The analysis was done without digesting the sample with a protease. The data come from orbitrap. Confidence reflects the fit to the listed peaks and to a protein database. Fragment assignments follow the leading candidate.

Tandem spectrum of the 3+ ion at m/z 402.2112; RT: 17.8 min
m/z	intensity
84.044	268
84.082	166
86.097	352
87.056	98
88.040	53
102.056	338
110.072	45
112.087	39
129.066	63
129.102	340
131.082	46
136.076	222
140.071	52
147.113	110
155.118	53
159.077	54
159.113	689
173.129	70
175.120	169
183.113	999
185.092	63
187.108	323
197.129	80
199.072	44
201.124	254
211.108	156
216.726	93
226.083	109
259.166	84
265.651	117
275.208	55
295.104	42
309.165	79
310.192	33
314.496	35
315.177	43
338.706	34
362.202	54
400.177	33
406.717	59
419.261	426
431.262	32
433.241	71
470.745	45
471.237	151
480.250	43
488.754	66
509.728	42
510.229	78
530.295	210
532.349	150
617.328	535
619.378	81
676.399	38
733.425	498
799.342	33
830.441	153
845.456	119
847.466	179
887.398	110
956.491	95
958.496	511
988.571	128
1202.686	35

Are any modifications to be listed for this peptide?
No, none.

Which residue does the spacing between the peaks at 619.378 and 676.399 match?
A gap of 57.021 fits glycine (G), residue mass 57.021.

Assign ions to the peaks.
147.113 is y1 +K, 275.208 is y2 +K, 419.261 is y4 +GS, 532.349 is y5 +L, 619.378 is y6 +S, 310.192 is y6++, 676.399 is y7 +G, 338.706 is y7++, 733.425 is y8 +G, 847.466 is y9 +N, 488.754 is y10++ +E, 129.102 is y1-H2O, 830.441 is y9-NH3, 958.496 is y10-H2O, 480.250 is y10-NH3++, 211.108 is b2-H2O, 102.056 is a1, 201.124 is a2, 84.044 is imm(E-H2O), 84.082 is imm(K-NH3), 86.097 is imm(L/I), 87.056 is imm(N)

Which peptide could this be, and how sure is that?
EVENGGSLGSKK
Posterior probability: 0.99
Competing matches: none

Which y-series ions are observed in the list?
y1, y2, y4, y5, y6, y7, y8, y9 and y10.

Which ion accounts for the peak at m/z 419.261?
The identity of the m/z 419.261 peak is y4: the last 4 residues (GSKK), charge 1+.